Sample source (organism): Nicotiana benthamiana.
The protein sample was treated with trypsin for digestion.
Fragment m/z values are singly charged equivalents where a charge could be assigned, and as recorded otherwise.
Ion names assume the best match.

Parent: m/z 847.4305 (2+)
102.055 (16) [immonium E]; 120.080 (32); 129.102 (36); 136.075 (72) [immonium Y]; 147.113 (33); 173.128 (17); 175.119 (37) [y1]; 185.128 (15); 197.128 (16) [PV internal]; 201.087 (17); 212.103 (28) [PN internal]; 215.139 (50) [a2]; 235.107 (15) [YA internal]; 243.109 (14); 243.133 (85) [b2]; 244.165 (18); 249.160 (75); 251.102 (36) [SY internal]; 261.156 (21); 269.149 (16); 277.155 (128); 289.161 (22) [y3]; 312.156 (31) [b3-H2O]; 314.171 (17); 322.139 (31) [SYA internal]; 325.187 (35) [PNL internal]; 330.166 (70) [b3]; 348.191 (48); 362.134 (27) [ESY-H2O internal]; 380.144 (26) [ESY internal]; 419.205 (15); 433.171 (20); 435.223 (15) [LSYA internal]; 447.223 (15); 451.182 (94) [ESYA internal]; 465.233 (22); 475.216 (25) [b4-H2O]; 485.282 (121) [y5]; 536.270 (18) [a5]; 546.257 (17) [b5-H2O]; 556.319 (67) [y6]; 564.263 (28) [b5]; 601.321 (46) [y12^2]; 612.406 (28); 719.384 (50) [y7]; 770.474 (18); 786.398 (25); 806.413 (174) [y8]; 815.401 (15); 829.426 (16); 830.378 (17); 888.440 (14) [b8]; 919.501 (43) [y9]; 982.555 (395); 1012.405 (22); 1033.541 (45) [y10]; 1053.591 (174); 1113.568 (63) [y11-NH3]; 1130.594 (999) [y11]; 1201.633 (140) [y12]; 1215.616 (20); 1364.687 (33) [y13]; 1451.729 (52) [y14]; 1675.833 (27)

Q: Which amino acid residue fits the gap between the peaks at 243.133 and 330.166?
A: The gap comes to 87.033. The residue that fits is serine (S), residue mass 87.032.

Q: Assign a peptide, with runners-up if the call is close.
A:
  IESYAPNLSYAPVGGR [firm, 99%]